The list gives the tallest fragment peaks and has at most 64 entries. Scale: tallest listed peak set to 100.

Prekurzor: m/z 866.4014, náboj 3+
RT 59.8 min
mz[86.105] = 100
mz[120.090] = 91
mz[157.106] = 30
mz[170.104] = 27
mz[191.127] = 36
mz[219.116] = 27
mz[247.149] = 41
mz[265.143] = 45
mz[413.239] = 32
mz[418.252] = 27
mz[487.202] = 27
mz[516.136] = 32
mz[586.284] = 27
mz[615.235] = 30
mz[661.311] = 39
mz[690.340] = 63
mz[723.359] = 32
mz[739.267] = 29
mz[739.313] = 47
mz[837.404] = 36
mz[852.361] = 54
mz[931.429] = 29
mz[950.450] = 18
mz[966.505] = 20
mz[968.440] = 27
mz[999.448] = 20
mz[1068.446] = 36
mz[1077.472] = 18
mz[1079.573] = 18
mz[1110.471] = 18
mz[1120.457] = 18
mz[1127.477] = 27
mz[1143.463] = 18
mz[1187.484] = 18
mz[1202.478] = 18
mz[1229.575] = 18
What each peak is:
mz,ion
739.27,y6
852.36,y7
999.45,y8
1127.48,y9
247.15,b2
1187.48,b12
157.11,y1-H2O
1110.47,y9-NH3
Rank 1: FVAFGGDGASYDIGLQFISGC[Carbamidomethyl]MER
Assignment confidence: possible
Other candidates: -

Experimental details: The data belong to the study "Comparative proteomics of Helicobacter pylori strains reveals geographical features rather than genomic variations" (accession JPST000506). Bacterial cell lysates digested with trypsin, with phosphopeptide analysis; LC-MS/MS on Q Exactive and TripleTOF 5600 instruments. Conditions of this sample: organism: Helicobacter pylori. Enzymatic digestion was performed using trypsin.